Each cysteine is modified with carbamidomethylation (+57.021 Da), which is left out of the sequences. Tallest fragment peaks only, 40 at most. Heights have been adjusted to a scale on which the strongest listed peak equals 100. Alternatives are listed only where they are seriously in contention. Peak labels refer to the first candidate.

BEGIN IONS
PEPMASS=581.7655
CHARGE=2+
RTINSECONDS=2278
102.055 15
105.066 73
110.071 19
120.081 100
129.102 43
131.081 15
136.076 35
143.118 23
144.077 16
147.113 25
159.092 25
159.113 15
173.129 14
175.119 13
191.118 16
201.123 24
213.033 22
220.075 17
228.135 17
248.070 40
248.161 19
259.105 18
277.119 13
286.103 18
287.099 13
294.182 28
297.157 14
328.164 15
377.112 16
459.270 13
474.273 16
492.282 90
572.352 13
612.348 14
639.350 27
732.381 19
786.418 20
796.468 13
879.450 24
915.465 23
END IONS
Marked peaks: 147.11 y1; 294.18 y2; 492.28 y4; 639.35 y5; 786.42 y6; 915.47 y7; 248.07 b2; 377.11 b3; 129.10 y1-H2O; 474.27 y4-H2O; 220.08 a2; 277.12 internal EF; 102.06 imm. E; 120.08 imm. F
Peptide call: SCEFFPTFK (high, 99%)
Theoretical neutral mass: 1161.5165 Da
Error: -0.0 ppm
Explained intensity: 48%
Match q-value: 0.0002
Protein: Serpin B8 (SERPINB9, A0A9L0RGU0)
Location: 103-111
Taxon: Equus caballus
Residues whose order the peaks leave open: S1-C2, P6-T7

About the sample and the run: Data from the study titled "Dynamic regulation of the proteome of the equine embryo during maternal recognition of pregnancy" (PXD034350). Sample source (organism): Equus caballus. Sample details: material: embryo (conceptus). Protein digestion was performed with trypsin. Precursors were fragmented using HCD; instrument: Q Exactive HF.